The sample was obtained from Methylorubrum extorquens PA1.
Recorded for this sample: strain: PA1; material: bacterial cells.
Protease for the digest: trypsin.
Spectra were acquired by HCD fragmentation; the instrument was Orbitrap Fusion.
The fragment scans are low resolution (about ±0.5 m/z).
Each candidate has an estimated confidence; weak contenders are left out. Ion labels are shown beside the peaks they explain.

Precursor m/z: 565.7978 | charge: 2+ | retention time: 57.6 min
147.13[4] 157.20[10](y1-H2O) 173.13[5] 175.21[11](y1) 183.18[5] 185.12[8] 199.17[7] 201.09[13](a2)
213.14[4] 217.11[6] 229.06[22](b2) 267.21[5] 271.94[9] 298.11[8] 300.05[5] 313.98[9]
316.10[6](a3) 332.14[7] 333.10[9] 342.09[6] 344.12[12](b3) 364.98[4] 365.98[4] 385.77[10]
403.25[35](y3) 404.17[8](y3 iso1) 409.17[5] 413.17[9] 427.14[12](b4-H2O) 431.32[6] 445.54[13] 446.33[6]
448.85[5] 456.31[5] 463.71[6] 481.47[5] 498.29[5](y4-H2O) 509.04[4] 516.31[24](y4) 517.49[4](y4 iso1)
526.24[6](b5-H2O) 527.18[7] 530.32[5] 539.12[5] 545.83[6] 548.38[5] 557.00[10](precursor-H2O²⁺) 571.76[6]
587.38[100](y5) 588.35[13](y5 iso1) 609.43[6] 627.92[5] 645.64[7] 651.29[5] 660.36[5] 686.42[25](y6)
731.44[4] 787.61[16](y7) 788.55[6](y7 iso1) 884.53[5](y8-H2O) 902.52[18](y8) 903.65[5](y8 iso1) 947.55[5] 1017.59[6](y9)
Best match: LDDTVALPMR 99%
Formula: C48H83N13O16S
Explained intensity: 60%
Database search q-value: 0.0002
Precursor neutral mass: 1129.581 Da